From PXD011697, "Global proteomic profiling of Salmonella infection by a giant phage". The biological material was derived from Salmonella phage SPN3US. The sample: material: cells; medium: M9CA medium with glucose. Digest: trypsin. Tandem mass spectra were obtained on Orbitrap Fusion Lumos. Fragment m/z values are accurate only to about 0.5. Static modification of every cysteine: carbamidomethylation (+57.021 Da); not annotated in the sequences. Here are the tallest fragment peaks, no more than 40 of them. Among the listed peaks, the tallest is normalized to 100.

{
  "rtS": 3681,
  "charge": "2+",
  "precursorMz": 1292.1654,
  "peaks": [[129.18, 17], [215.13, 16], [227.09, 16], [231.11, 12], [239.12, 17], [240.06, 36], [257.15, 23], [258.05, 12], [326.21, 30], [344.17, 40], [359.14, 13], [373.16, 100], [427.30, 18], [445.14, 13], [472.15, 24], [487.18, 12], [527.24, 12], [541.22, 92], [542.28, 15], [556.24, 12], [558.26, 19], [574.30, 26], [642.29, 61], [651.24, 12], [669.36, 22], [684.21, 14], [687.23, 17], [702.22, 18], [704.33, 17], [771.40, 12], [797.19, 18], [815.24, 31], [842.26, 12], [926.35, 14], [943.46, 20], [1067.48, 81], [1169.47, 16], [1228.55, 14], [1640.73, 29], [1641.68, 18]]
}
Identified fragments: 215.13 [b2], 326.21 [b3-18], 344.17 [b3], 373.16 [y3], 541.22 [y5], 542.28 [y5 M+1], 558.26 [b5], 642.29 [y6], 669.36 [b6-18], 687.23 [b6], 771.40 [y7], 815.24 [b7], 842.26 [y8], 926.35 [b8-17], 943.46 [b8], 1067.48 [y10], 1169.47 [b10], 1640.73 [y15], 1641.68 [y15 M+1]
ID: ITELTEQKPEVTFPQAETPAPEK 0.99
Modifications: none
Precursor error: +1.8 ppm
Matched intensity: 64%
Observed mass: 2582.316 Da